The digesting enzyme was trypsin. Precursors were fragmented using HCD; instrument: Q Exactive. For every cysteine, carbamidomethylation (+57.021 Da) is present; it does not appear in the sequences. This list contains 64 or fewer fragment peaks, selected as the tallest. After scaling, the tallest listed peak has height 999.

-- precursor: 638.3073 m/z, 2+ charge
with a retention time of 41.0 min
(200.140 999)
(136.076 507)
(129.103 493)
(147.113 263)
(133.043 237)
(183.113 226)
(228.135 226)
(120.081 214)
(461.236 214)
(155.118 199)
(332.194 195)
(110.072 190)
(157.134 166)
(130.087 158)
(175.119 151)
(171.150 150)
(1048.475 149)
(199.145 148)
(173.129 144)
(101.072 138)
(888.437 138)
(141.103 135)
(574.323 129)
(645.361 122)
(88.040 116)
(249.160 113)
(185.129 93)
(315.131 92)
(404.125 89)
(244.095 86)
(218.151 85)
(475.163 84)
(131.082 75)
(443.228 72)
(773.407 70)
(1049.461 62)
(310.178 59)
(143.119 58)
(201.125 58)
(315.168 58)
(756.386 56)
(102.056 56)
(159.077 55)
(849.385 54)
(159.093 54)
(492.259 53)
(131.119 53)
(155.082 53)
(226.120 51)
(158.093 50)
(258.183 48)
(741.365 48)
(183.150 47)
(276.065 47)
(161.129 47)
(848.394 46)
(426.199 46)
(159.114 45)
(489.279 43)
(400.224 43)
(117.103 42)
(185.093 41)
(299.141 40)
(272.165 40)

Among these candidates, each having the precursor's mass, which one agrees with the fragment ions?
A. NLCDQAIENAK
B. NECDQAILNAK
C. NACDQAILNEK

NLCDQAIENAK (A). Match counts for b and y ions: 10 for A, 5 for B and 1 for C.

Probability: 0.99
Peak labels:
* 88.040 = D immonium
* 101.072 = Q immonium
* 102.056 = E immonium
* 129.103 = y1-H2O
* 130.087 = y1-NH3
* 133.043 = C(cam) immonium
* 147.113 = y1
* 200.140 = a2
* 201.125 = y2-NH3
* 218.151 = y2
* 228.135 = b2
* 315.131 = internal-DQA
* 315.168 = y3-NH3
* 332.194 = y3
* 404.125 = internal-CDQ
* 443.228 = y4-H2O
* 461.236 = y4
* 475.163 = internal-CDQA
* 574.323 = y5
* 645.361 = y6
* 756.386 = y7-NH3
* 773.407 = y7
* 888.437 = y8
* 1048.475 = y9